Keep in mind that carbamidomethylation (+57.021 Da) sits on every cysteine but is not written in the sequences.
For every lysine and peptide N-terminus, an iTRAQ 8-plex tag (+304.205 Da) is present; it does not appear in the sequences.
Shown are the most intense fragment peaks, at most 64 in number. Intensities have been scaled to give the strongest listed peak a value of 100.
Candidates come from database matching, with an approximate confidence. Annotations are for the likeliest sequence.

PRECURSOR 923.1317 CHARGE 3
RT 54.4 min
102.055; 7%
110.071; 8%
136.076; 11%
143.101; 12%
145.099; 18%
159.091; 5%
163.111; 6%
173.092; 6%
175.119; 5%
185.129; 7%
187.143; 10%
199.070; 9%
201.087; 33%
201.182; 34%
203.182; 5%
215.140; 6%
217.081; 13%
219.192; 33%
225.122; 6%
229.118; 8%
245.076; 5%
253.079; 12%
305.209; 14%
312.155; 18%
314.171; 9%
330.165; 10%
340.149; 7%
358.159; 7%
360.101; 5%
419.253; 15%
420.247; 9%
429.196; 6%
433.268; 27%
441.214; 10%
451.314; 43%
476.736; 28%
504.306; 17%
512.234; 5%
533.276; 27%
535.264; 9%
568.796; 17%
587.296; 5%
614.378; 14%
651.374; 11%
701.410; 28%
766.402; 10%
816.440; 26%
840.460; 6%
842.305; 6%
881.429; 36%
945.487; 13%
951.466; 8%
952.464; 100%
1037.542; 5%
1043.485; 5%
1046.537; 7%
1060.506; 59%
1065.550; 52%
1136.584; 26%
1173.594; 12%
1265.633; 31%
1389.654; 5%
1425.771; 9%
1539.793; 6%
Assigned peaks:
952.464  b6
1060.506  y6
1065.550  b7
451.314  y1
881.429  b5
201.087  int(AE)
1265.633  b9
701.410  y3
433.268  b1
1136.584  b8
816.440  y4
312.155  int(LDT-H2O)
504.306  b2
614.378  y2
305.209  whole tag
217.081  int(DT)
945.487  y5
1173.594  y7
651.374  b3
136.076  immonium Y
766.402  b4
330.165  int(LDT)
187.143  int(TL-CO)
314.171  int(IAE)
199.070  int(DT-H2O)
229.118  int(LD)
358.159  int(ELD)
102.055  immonium E
340.149  int(ELD-H2O)
185.129  int(AI)
429.196  int(AELD)
173.092  int(AE-CO)
215.140  int(TL)
587.296  y7++
1043.485  y6-NH3
360.101  int(N(+0.98)ED)
1389.654  y9
245.076  int(N(+0.98)E)
Proposed peptide: QAFDDAIAELDTLN(+0.98)EDSYK
Reliability: very strong, 99%
Modified residues: deamidation on N14
Monoisotopic mass: 2766.3697 Da
Precursor error: +1.3 ppm
Explained intensity: 70%
Backbone bonds with an ion: 17 of 18
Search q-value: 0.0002
Taxon: Penaeus vannamei
Measured neutral mass: 2766.373 Da

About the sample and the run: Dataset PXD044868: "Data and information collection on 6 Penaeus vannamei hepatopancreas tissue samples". The sample analysed here came from Penaeus vannamei. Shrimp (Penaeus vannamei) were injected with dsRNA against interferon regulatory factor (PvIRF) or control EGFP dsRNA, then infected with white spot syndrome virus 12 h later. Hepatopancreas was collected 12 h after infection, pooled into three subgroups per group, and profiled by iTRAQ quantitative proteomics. Sample conditions: material: hepatopancreas; treatment: white spot syndrome virus infection; time: 12 h post infection. The digestion used trypsin. Acquisition was done on Q Exactive HF.